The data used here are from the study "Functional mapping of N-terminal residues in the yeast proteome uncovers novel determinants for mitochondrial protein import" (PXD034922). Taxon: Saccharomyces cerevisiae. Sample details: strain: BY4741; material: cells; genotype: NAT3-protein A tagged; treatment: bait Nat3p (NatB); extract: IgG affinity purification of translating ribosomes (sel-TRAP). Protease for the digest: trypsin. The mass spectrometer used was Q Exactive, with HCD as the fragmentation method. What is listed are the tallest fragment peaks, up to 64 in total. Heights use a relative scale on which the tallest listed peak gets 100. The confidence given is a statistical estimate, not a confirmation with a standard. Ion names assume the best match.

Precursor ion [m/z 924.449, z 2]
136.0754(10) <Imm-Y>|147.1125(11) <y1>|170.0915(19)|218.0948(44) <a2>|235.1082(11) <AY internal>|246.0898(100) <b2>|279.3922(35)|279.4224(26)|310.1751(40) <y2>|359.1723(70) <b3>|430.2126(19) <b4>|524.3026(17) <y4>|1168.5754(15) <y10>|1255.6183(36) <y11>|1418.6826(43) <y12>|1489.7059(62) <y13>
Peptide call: NMIAYSNESNSLTIYK - high
Modified residues: none; Formula: C80H126N20O28S; Theoretical neutral mass: 1846.8771 Da; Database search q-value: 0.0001; From protein: Pre-mRNA-processing factor 19 (PRP19, P32523); Protein positions: 434-449; Protein's organism: Saccharomyces cerevisiae; Precursor neutral mass: 1846.883 Da; Stretches of unproven order: N1-M2, N7-L12, T13-I14